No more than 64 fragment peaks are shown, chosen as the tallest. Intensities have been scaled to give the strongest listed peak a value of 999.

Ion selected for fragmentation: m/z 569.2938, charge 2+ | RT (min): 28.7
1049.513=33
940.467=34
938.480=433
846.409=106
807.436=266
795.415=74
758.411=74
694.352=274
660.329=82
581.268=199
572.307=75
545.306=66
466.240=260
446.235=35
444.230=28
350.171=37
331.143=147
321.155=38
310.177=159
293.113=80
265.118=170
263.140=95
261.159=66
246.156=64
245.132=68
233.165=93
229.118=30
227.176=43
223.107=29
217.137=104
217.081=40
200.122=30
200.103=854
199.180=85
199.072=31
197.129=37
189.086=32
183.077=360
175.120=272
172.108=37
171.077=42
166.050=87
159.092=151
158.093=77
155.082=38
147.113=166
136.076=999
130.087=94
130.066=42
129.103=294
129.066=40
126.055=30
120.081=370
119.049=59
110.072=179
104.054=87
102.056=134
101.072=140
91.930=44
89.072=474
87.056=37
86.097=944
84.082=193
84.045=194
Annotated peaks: 84.045 Q-NH3 immonium; 86.097 L/I immonium; 101.072 Q immonium; 104.054 M immonium; 136.076 Y immonium; 158.093 y1-NH3; 172.108 a2; 175.120 y1; 183.077 b2-NH3; 199.180 int. LL-CO; 200.103 b2; 217.137 int. ML-CO; 227.176 int. LL; 229.118 int. LD; 245.132 int. ML; 321.155 y2-NH3; 331.143 b3; 444.230 b4; 466.240 y3; 581.268 y4; 694.352 y5; 807.436 y6; 938.480 y7; 1049.513 y8-NH3
Top candidate: AQMLLDQYR
Reliability: 99%
Modified residues: none
Formula: C49H80N14O15S
Calculated mass: 1136.5648 Da
Bond coverage: 6 of 8
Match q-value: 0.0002
Neutral mass: 1136.573 Da
Residues the ladder does not order: A1-Q2, Q7-Y8

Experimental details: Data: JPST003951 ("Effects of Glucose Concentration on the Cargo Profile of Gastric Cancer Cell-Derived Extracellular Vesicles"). The analysed material came from Mus musculus. The sample: strain: GAN-KP gastric cancer cells; material: extracellular vesicles from conditioned medium. Proteins were subjected to digestion with trypsin. MS/MS acquired on Q Exactive.